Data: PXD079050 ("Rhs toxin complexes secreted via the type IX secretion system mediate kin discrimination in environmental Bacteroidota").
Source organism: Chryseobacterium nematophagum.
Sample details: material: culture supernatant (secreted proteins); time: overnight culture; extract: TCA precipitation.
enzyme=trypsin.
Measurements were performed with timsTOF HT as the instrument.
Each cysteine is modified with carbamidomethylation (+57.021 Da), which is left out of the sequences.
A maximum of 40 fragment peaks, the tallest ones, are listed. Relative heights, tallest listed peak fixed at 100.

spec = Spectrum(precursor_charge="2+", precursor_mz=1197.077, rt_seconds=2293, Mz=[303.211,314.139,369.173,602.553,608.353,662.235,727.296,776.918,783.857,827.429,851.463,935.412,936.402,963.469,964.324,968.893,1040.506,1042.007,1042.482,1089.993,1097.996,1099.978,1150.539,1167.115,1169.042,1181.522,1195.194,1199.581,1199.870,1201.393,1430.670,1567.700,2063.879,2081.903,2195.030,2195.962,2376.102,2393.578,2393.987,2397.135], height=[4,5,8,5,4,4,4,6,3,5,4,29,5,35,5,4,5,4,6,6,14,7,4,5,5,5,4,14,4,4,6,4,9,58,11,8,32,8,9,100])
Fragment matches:
y2 +RK: 303.211
y9: 963.469
y15^2: 783.857
y18^2 +TMA: 935.412
y20 +PD: 2081.903
y21 +L: 2195.030
y21^2: 1097.996
b8: 827.429
b14: 1430.670
y20-H2O: 2063.879
Putative IDs:
  VVLPDTMAGCSLADGCSGEGLRK [0.90]
PTMs: only the fixed ones
Chemical formula: C97H165N29O35S3
Calculated mass: 2392.1185 Da
Share of listed intensity explained: 38%
Protein match: Quinolinate synthase (nadA, A0A3M7L5C0)
Protein's organism: Chryseobacterium nematophagum